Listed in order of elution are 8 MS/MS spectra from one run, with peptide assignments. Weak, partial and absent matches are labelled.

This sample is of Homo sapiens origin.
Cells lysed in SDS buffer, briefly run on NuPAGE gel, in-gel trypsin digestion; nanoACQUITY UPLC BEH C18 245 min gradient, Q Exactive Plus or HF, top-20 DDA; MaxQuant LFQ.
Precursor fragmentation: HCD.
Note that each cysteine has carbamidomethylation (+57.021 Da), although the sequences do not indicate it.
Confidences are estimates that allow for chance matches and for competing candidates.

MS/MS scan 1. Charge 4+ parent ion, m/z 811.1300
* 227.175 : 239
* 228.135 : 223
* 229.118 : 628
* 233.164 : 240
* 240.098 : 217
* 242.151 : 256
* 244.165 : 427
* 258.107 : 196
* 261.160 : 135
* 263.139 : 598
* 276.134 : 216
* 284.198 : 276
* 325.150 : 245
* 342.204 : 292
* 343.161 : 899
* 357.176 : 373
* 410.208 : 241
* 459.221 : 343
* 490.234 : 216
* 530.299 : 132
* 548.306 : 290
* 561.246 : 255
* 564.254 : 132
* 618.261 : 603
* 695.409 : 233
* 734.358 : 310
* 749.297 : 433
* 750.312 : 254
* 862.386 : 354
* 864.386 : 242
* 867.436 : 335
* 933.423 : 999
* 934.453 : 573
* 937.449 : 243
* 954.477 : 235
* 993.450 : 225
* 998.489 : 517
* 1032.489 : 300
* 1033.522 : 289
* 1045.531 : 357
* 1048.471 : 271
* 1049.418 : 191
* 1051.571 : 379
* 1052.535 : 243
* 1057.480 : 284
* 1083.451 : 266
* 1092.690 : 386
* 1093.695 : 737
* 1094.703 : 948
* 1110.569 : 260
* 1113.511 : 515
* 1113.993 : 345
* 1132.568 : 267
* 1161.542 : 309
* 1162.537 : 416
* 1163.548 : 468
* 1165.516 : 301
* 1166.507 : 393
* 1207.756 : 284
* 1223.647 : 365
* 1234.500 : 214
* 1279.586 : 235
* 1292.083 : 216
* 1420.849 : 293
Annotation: [(561.25, "y6"), (618.26, "y7 +G"), (749.30, "y8 +M"), (862.39, "y9 +L"), (933.42, "y10 +A"), (1032.49, "y11 +V"), (1113.51, "y21^2+"), (343.16, "b3 +DVQ"), (490.23, "b4 +F"), (993.45, "b17^2+"), (1048.47, "y20-NH3^2+"), (325.15, "b3-H2O"), (998.49, "b9-H2O"), (284.20, "internal VAL"), (357.18, "internal VEQ")]
Sequence: DVQFAVEQVLQEEHFDASHVALMGGSHGGF
Certainty: very likely
Modified residues: none; Calculated monoisotopic mass: 3240.4935 Da; Bonds covered: 10 of 29; Taxon: Homo sapiens

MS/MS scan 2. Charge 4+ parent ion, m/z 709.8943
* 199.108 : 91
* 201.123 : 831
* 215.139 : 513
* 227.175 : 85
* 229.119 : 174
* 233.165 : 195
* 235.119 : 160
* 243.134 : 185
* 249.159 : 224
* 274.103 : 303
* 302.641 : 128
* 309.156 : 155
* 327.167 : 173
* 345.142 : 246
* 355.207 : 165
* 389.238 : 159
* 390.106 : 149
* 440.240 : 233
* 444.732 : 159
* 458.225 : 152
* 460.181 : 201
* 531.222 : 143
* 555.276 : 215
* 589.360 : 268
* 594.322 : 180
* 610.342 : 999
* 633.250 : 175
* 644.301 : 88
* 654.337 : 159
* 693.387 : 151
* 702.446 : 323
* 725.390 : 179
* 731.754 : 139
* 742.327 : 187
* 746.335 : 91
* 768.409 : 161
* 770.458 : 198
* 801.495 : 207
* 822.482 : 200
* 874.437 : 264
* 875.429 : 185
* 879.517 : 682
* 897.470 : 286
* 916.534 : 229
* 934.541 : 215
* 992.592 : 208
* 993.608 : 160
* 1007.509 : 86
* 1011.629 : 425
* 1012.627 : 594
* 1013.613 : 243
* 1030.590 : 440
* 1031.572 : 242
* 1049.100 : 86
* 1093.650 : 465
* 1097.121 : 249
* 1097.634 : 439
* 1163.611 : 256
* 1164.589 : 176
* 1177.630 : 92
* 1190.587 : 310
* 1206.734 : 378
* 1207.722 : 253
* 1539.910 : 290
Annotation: [(440.24, "y3 +QHR"), (610.34, "y5 +GL"), (355.21, "y6^2+ +V"), (822.48, "y7 +L"), (879.52, "y8 +G"), (992.59, "y9 +L"), (1093.65, "y10 +T"), (1206.73, "y11 +I"), (1539.91, "y14 +PHV"), (770.46, "y14^2+"), (1097.12, "y20^2+"), (731.75, "y20^3+"), (458.23, "b5"), (644.30, "b6 +W"), (274.10, "internal SGE"), (309.16, "internal PTQ-H2O"), (327.17, "internal PTQ"), (345.14, "internal ASGE"), (460.18, "internal SGEW"), (555.28, "internal PTQLD")]
Sequence: IASGEWPTQLDVPHVITLGLVGLQHR
Certainty: very likely
Modified residues: none; Calculated monoisotopic mass: 2835.5395 Da; Bonds covered: 11 of 25; Taxon: Homo sapiens

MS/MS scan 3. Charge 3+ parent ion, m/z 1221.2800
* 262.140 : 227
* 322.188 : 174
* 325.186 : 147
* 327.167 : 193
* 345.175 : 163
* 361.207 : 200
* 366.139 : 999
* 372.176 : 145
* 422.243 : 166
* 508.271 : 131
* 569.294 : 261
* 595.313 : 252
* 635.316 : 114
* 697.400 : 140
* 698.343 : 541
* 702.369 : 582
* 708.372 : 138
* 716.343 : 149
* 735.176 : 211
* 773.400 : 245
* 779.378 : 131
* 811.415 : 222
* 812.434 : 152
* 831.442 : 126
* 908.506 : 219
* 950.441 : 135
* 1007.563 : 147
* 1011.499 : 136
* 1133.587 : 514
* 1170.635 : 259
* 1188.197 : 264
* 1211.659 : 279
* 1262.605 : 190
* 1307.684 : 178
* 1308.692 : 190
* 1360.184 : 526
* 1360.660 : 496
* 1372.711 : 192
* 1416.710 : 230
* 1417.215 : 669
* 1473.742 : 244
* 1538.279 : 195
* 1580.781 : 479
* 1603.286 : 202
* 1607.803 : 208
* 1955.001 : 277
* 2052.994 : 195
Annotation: [(262.14, "y2 +DK"), (361.21, "y3 +V"), (508.27, "y4 +F"), (595.31, "y5 +S"), (908.51, "y8 +SIL"), (1007.56, "y9 +V"), (1170.64, "y10 +Y"), (1307.68, "y11 +H"), (1580.78, "y14 +GSE"), (1955.00, "y18"), (1360.66, "y25^2+"), (1417.22, "y26^2+ +I"), (1473.74, "y27^2+ +I"), (1538.28, "y28^2+ +E"), (345.18, "b4"), (716.34, "b7 +LEE"), (831.44, "y15-H2O^2+"), (327.17, "b4-H2O"), (569.29, "b6-H2O"), (698.34, "b7-H2O"), (811.42, "b8-H2O"), (322.19, "internal HAI"), (372.18, "internal LEE"), (1308.69, "y11 13C")]
Sequence: SVGTLEEIIDDN(deam)HAIVSTSVGSEHYVSILSFVDK
Certainty: likely
Alternative assignments: SVGTLEEIIDDNHAIVSTSVGSEHYVSILSFVDK picked at isotope +1 (long shot)
The extra dalton could be deamidation or an isotope peak.
Taxon: Homo sapiens

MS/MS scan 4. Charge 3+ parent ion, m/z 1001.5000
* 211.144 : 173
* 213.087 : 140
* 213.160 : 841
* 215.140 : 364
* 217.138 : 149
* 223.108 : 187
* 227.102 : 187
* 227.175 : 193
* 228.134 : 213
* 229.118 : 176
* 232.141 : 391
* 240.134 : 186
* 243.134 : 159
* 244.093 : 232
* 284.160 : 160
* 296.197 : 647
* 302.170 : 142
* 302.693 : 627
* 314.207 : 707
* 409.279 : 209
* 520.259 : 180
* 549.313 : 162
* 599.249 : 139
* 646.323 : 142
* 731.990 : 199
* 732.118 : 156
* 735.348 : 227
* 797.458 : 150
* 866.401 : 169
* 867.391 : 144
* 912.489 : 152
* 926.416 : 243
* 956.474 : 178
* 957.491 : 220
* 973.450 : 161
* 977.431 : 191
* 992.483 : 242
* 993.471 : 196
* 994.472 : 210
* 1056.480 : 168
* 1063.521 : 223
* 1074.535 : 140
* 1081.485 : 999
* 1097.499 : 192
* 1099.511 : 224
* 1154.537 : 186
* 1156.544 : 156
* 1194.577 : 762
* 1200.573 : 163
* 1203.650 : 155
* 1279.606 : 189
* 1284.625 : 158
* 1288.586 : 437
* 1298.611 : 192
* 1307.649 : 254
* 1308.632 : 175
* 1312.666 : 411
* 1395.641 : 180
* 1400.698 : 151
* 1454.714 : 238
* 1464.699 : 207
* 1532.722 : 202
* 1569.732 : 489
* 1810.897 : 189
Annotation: [(520.26, "y4"), (735.35, "y6 +SQ"), (866.40, "y7 +M"), (994.47, "y8 +Q"), (1081.49, "y9 +S"), (1194.58, "y10 +L"), (1307.65, "y11 +L"), (1454.71, "y12 +F"), (1569.73, "y13 +D"), (1810.90, "y15 +LQ"), (1099.51, "y18^2+ +EQ(deam)E"), (1288.59, "y21^2+ +SYQ"), (1395.64, "y23^2+ +TL"), (213.16, "b2 +VI"), (314.21, "b3 +T"), (1063.52, "b9"), (977.43, "y8-NH3"), (1154.54, "y19-H2O^2+"), (1279.61, "y21-H2O^2+"), (296.20, "b3-H2O"), (409.28, "b4-H2O"), (215.14, "internal IT"), (227.18, "internal LL"), (228.13, "internal QV"), (243.13, "internal EL"), (244.09, "internal QD"), (284.16, "internal TLS-H2O"), (302.17, "internal TLS")]
Sequence: VITLSYQEQ(deam)ELQDFLLSQMSQHQVH
Certainty: likely
Alternative assignments: VITLSYQEQELQ(deam)DFLLSQMSQHQVH (long shot); VITLSYQ(deam)EQELQDFLLSQMSQHQVH (long shot)
Localization is not certain.
Taxon: Homo sapiens

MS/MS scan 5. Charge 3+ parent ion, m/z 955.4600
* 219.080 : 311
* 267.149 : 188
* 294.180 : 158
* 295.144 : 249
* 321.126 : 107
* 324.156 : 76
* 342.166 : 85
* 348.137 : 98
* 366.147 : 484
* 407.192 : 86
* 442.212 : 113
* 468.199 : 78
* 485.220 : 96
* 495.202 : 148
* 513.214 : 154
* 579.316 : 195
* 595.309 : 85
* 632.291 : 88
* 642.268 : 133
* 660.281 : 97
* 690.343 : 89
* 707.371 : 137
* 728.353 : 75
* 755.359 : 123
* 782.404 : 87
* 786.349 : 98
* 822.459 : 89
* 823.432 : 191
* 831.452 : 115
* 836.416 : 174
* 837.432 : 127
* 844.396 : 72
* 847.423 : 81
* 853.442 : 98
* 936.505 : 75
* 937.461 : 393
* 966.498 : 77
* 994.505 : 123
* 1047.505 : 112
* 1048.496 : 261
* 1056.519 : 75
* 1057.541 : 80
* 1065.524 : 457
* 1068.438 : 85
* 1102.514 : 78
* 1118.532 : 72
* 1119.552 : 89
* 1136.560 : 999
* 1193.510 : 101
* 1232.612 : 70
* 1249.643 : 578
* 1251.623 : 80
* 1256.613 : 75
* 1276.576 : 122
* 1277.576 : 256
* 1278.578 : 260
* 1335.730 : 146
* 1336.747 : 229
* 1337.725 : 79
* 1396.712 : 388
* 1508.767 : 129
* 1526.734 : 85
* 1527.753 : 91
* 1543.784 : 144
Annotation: [(294.18, "y2 +FK"), (579.32, "y5 +GDI"), (707.37, "y6 +Q"), (836.42, "y7 +E"), (937.46, "y8 +T"), (1065.52, "y9 +Q"), (1136.56, "y10 +A"), (1249.64, "y11 +L"), (1396.71, "y12 +F"), (1543.78, "y13 +F"), (690.34, "y6-NH3"), (1047.51, "y9-H2O"), (1048.50, "y9-NH3"), (1232.61, "y11-NH3"), (1526.73, "y13-NH3"), (1277.58, "b22-NH3^2+"), (219.08, "internal SM"), (267.15, "internal FF-CO"), (295.14, "internal FF"), (348.14, "internal SMF-H2O"), (366.15, "internal SMF"), (442.21, "internal FFF"), (513.21, "internal SMFF")]
Sequence: (ac)-CSATHKTKSMFFFLAQTEQGDIFK
Certainty: very likely
Modified residues: acetylation on the N-terminus; Calculated monoisotopic mass: 2863.3673 Da; Bonds covered: 10 of 23; Taxon: Homo sapiens

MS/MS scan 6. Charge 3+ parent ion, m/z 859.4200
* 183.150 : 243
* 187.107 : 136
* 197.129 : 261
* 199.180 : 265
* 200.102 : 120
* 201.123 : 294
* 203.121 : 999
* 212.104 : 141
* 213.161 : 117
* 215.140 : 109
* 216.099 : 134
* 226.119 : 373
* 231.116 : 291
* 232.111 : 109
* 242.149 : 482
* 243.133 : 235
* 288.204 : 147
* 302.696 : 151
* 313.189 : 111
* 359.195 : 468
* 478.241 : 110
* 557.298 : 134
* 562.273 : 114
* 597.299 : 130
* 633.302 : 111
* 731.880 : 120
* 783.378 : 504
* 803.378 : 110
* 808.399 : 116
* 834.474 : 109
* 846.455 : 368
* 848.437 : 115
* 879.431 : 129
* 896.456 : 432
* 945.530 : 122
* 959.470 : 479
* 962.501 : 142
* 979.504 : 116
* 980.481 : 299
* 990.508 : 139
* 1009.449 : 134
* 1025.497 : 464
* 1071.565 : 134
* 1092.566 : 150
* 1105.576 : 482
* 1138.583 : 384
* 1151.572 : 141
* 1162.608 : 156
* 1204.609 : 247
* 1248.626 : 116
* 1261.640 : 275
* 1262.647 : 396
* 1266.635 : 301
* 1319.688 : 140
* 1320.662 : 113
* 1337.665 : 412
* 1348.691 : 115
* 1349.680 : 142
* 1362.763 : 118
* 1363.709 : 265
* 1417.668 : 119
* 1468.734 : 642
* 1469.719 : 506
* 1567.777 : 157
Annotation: [(359.20, "y3 +PDK"), (597.30, "y5 +TH"), (783.38, "y6 +W"), (896.46, "y7 +L"), (1025.50, "y8 +E"), (1138.58, "y9 +I"), (1266.64, "y10 +Q"), (1337.67, "y11 +A"), (1468.73, "y12 +M"), (1567.78, "y13 +V"), (848.44, "y14^2+ +Q"), (231.12, "b2 +VM"), (1009.45, "b9"), (478.24, "y4-H2O"), (879.43, "y7-NH3"), (1248.63, "y10-H2O"), (1319.69, "y11-H2O"), (1320.66, "y11-NH3"), (203.12, "a2")]
Sequence: VMSNSFTNQVMAQIELWTHPDK
Certainty: near certain
Modified residues: none; Calculated monoisotopic mass: 2575.2199 Da; Bonds covered: 12 of 21; Taxon: Homo sapiens

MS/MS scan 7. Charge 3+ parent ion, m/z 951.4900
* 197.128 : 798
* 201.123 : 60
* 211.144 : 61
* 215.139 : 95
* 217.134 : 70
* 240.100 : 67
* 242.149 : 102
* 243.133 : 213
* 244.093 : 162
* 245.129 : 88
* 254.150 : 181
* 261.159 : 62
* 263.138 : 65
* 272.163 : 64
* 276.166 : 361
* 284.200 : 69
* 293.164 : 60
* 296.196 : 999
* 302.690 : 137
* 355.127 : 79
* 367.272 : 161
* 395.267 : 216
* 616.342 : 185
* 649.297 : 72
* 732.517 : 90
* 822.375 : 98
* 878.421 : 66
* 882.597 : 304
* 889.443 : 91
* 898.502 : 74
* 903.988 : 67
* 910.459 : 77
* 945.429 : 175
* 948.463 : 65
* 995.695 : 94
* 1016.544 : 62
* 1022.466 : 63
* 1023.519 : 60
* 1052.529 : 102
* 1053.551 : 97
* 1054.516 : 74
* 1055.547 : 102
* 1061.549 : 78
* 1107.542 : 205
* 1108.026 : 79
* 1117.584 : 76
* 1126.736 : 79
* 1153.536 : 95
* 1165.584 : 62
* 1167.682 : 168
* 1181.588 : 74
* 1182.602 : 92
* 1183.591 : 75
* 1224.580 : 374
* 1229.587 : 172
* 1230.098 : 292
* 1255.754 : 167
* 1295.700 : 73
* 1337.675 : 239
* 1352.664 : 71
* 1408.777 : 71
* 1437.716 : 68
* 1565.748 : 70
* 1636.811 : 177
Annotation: [(276.17, "y2 +TR"), (616.34, "y5 +KPD"), (889.44, "y8 +GTD"), (1153.54, "y10 +TY"), (1224.58, "y11 +A"), (1337.68, "y12 +L"), (1636.81, "y15 +AEV"), (1107.54, "y20^2+"), (1229.59, "y22^2+ +PF"), (197.13, "b2 +PV"), (296.20, "b3 +V"), (395.27, "b4 +V"), (367.27, "a4"), (217.13, "internal PF-CO"), (245.13, "internal PF"), (649.30, "internal PTMTFA"), (1230.10, "y22^2+ 13C")]
Sequence: PVVVPFPTMTFAEVLATYGTDKPDTR
Certainty: very likely
Modified residues: none; Calculated monoisotopic mass: 2851.4466 Da; Bonds covered: 11 of 25; Taxon: Homo sapiens

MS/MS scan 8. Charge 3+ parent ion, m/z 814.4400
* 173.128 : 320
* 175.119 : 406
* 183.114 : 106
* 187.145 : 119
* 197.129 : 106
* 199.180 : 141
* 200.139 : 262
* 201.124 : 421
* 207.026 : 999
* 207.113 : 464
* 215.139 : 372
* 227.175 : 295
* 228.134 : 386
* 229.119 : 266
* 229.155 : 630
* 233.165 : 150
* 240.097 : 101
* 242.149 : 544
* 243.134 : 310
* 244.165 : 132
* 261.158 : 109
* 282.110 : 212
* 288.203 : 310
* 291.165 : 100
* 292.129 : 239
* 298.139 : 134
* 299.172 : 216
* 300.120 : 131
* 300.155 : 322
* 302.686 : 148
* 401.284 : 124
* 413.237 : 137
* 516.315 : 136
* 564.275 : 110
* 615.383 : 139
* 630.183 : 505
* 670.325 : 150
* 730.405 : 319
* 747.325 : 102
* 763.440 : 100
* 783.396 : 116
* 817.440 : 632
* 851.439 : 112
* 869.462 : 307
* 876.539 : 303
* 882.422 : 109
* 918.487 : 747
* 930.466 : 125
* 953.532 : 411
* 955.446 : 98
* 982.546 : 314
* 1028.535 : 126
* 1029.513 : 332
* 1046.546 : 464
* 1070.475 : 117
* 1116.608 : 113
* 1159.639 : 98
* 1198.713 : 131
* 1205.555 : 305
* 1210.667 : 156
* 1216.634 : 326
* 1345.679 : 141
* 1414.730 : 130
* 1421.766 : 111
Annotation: [(175.12, "y1 +R"), (288.20, "y2 +I"), (401.28, "y3 +I"), (516.32, "y4 +D"), (615.38, "y5 +V"), (730.41, "y6 +D"), (817.44, "y7 +S"), (918.49, "y8 +T"), (1046.55, "y9 +Q"), (1159.64, "y10 +L"), (1216.63, "y11 +G"), (1345.68, "y12 +E"), (242.15, "b2 +LQ"), (869.46, "b8"), (982.55, "b9 +L"), (1028.54, "y9-H2O"), (1029.51, "y9-NH3"), (299.17, "internal GLQ"), (300.16, "internal LEG"), (413.24, "internal LEGL")]
Sequence: LQQSLEGLLLEGLQTSDVDIIR picked at isotope +1
Certainty: very likely
Modified residues: none; Calculated monoisotopic mass: 2439.3221 Da; Bonds covered: 15 of 21; Taxon: Homo sapiens